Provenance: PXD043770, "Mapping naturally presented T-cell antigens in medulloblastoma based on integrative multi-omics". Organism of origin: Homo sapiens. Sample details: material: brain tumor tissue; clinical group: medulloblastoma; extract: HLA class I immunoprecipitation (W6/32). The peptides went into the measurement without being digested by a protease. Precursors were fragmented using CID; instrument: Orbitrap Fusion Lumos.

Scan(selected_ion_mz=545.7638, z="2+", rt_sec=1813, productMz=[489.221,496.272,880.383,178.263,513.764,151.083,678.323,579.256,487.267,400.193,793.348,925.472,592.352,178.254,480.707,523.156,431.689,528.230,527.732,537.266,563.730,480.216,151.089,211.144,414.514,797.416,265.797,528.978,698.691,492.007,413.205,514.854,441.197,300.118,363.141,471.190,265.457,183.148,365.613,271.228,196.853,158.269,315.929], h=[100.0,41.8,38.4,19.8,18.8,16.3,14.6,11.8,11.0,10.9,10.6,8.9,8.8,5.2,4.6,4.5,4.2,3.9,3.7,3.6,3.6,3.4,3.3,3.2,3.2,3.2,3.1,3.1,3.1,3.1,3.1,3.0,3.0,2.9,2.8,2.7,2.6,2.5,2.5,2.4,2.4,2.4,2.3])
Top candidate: LPSDVREQM(+15.99), 0.99
Modified residues: oxidation on M9 | Error: +0.5 ppm | Matched intensity: 56% | Bond coverage: 7 of 8 | Protein: Volume-regulated anion channel subunit LRRC8C (LRRC8C, Q8TDW0) | Protein positions: 792-800 | Measured neutral mass: 1089.513 Da | Order not fixed by the main ion series: R6-E7
Explained peaks:
  183.15 a2
  211.14 b2
  300.12 PSD internal
  413.21 b4
  431.69 y7-H2O²⁺
  480.22 y8-H2O²⁺
  480.71 y8-NH3²⁺
  489.22 y8²⁺
  513.76 precursor-CH4SO²⁺
  579.26 y4
  678.32 y5
  793.35 y6
  797.42 b7
  880.38 y7
  925.47 b8